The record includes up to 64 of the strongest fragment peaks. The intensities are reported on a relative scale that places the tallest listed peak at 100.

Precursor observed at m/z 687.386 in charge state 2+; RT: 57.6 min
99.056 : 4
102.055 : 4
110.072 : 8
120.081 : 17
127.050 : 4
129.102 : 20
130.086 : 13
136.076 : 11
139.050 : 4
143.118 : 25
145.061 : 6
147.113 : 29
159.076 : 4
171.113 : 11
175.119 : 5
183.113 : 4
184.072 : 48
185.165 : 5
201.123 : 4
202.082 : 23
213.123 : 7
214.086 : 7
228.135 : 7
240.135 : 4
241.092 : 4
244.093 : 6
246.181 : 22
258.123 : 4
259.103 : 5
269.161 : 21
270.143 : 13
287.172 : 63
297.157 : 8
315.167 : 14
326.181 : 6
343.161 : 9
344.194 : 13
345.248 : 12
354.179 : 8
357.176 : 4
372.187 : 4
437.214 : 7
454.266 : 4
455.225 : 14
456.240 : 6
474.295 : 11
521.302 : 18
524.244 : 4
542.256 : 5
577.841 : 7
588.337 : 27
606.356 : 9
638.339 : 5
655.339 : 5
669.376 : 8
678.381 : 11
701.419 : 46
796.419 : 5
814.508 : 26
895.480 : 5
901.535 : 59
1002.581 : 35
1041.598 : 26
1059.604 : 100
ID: GSGLGTSLLNEVVK, probability 99%
Mods: none
Calculated mass: 1372.7562 Da
Share of listed intensity explained: 82%
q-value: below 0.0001
Measured neutral mass: 1372.757 Da
What each peak is: 1059.60 (y10) | 287.17 (a4) | 901.54 (y8) | 184.07 (b3-H2O) | 701.42 (y6) | 1002.58 (y9) | 147.11 (y1) | 588.34 (y5) | 1041.60 (y10-H2O) | 814.51 (y7) | 143.12 (int. GL-CO) | 202.08 (b3) | 246.18 (y2) | 129.10 (y1-H2O) | 521.30 (y10-H2O²⁺) | 315.17 (b4) | 455.23 (b6-H2O) | 130.09 (y1-NH3) | 344.19 (a5) | 345.25 (y3) | 474.30 (y4) | 171.11 (int. GL) | 678.38 (precursor-H2O²⁺) | 606.36 (y12-H2O²⁺) | 343.16 (int. NEV) | 297.16 (b4-H2O) | 354.18 (b5-H2O) | 228.14 (int. LN) | 577.84 (y11-H2O²⁺) | 244.09 (int. NE) | 145.06 (b2) | 655.34 (b8-H2O) | 542.26 (b7-H2O) | 201.12 (int. SL) | 357.18 (int. LNE) | 127.05 (b2-H2O) | 372.19 (b5) | 102.06 (E immonium) | 159.08 (int. GT) | 183.11 (int. SL-H2O)

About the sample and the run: In terms of species, the sample is from Maribacter sp. MAR_2009_72. Recorded for this sample: strain: MAR_2009_72 (DSM 29384); material: cells; medium: HaHa_100V with 0.3 g/L casamino acids; treatment: galactose; dose: 2 g/L; time: harvest at OD600 0.25. Digest: trypsin. MS/MS on Q Exactive HF, fragmentation by HCD.